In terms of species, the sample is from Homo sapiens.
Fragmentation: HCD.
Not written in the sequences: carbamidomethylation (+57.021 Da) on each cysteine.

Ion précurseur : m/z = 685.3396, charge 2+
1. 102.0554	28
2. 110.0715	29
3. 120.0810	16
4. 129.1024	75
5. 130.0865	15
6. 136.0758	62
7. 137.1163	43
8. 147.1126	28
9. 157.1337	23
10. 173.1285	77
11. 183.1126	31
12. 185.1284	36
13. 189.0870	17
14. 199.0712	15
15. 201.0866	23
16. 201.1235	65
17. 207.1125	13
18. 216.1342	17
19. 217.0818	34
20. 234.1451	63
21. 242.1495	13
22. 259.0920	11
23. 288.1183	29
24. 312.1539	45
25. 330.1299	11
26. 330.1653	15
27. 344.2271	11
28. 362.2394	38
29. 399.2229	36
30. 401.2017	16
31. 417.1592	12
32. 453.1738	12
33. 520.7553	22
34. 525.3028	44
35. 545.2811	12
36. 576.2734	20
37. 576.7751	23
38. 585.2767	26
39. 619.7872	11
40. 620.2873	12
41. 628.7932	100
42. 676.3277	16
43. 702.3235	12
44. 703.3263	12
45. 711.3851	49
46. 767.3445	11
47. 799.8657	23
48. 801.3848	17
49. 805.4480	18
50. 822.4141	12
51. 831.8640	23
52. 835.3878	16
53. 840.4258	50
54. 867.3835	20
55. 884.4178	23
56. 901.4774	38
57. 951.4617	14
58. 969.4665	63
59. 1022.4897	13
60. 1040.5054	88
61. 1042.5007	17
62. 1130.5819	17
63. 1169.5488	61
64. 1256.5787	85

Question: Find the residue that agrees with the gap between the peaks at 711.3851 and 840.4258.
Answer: The spacing of 129.0407 matches glutamate (E), whose residue mass is 129.0426.

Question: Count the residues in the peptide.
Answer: A total of 11 residues.

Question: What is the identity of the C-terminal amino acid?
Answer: Lysine (K).

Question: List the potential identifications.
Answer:
#1 ISEAEEWYKSK (prob. 99%)

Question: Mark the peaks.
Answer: Imm-E = 102.0554, y1-H2O = 129.1024, y1-NH3 = 130.0865, Imm-Y = 136.0758, y1 = 147.1126, a2 = 173.1285, b2-H2O = 183.1126, internal SE-CO = 189.0870, internal SE-H2O = 199.0712, internal EA = 201.0866, b2 = 201.1235, y2-H2O = 216.1342, internal SE = 217.0818, y2 = 234.1451, internal EE = 259.0920, internal SEA = 288.1183, b3-H2O = 312.1539, internal EAE = 330.1299, b3 = 330.1653, y3-H2O = 344.2271, y3 = 362.2394, b4 = 401.2017, internal SEAE = 417.1592, y8²⁺ = 520.7553, y4 = 525.3028, y9-H2O²⁺ = 576.2734, y9-H2O²⁺ isotope = 576.7751, y9²⁺ = 585.2767, y10-H2O²⁺ = 619.7872, y10-H2O²⁺ isotope = 620.2873, y10²⁺ = 628.7932, parent-H2O²⁺ = 676.3277, y5 = 711.3851, y6-H2O = 822.4141, y6 = 840.4258, y7-H2O = 951.4617, y7 = 969.4665, y8-H2O = 1022.4897, y8 = 1040.5054, y9 = 1169.5488, y10 = 1256.5787

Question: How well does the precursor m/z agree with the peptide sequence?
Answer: From the calculated m/z, 685.3353, an error of +6.2 ppm follows.

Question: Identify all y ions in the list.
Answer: y1, y2, y3, y4, y5, y6, y7, y8, y9 and y10.

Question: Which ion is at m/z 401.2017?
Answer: The peak at m/z 401.2017 comes from b4, that is, the first 4 residues (ISEA), charge 1+.

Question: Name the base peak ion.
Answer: m/z 628.7932: y10²⁺, the last 10 residues (SEAEEWYKSK), charge 2+.